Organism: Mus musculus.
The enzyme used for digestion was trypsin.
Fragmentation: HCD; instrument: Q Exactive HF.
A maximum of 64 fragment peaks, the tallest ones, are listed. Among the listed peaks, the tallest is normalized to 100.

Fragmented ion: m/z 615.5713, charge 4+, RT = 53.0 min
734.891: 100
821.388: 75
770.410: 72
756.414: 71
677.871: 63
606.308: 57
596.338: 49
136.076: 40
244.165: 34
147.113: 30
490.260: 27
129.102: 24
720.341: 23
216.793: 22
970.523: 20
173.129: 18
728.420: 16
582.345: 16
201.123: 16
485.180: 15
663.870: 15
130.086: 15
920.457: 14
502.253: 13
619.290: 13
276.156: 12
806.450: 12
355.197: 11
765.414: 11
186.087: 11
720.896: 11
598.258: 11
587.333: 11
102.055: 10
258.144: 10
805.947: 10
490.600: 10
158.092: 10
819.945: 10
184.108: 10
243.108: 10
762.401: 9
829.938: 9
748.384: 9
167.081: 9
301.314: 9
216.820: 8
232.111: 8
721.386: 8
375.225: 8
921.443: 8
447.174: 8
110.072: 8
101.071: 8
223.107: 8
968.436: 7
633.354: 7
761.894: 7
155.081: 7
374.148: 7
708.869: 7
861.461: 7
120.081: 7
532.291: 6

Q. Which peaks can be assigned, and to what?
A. y1 = 147.113 | y2 = 276.156 | y3 = 375.225 | y5 = 619.290 | y6 = 720.341 | y7 = 821.388 | y8 = 920.457 | b12++ = 596.338 | b13++ = 677.871 | b14++ = 734.891 | b15++ = 770.410 | b16++ = 819.945 | y1-H2O = 129.102 | y1-NH3 = 130.086 | y2-H2O = 258.144 | b12-H2O++ = 587.333 | b15-NH3++ = 761.894 | b17-H2O++ = 861.461 | internal NA-CO = 158.092 | internal SL-CO = 173.129 | internal NA = 186.087 | internal SL = 201.123 | internal TTED = 447.174 | E immonium = 102.055 | H immonium = 110.072 | Y immonium = 136.076 | b15-NH3++ iso1 = 762.401

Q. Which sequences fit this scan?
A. GHRSVGGIRASLYNAVTTEDVEK
Certainty: 0.99

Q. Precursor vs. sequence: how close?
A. A theoretical m/z of 615.5714 puts the error at -0.1 ppm.

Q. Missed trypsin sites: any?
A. The sequence shows 2: after R3 and R9.

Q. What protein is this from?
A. Phosphoserine aminotransferase (Psat1, Q99K85), residues 334 to 356.